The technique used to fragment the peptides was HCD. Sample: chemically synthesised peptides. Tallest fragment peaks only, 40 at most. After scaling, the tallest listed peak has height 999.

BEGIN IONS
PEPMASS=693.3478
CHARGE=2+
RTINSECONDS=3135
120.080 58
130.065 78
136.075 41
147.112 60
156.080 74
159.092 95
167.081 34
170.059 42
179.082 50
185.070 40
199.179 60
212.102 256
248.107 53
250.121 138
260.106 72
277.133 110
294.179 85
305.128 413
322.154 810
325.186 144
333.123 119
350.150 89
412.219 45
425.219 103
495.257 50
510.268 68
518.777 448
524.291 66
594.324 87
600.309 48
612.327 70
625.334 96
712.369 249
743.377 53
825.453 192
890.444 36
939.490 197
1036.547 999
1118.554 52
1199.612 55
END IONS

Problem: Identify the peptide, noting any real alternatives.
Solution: {"WYPNISTVMFK": 0.99}

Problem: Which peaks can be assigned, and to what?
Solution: 120.080 [imm. F] | 136.075 [imm. Y] | 147.112 [y1] | 159.092 [imm. W] | 212.102 [int(PN)] | 294.179 [y2] | 322.154 [a2] | 325.186 [int(PNI)] | 350.150 [b2] | 412.219 [int(PNIS)] | 425.219 [y3] | 510.268 [y9-NH3++] | 518.777 [y9++] | 524.291 [y4] | 600.309 [y10++] | 625.334 [y5] | 712.369 [y6] | 825.453 [y7] | 939.490 [y8] | 1036.547 [y9] | 1199.612 [y10]

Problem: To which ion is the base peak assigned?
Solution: The ion y9 accounts for m/z 1036.547: the last 9 residues (PNISTVMFK), charge 1+.